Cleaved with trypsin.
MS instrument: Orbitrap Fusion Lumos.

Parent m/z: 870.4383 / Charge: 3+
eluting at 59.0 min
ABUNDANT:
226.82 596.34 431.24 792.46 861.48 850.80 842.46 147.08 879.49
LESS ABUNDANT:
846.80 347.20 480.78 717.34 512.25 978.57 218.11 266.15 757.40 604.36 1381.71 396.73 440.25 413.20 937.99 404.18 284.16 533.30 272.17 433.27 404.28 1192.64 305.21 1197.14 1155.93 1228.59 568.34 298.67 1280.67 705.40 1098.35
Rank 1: [TMTpro]-AGYPVSVSSGATPAASNAPSVESAQ
Conf.: 90%
Mods: a TMTpro tag on the N-terminus; Molecular formula: C105[13C]7H178N28[15N]2O41; Calculated monoisotopic mass: 2608.2941 Da; Error: -0.4 ppm; Explained intensity: 44%; Cleavages seen: 10 of 24; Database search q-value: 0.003
Labelled peaks: 147.08 y1; 218.11 y2; 717.34 y7; 1228.59 y13; 433.27 b2; 596.34 b3; 792.46 b5; 879.49 b6; 978.57 b7; 1280.67 b11; 861.48 b6-18; 568.34 a3; 266.15 int. PVS-18; 284.16 int. PVS; 413.20 int. PSVE; 512.25 int. PAASNA; 305.21 tag ion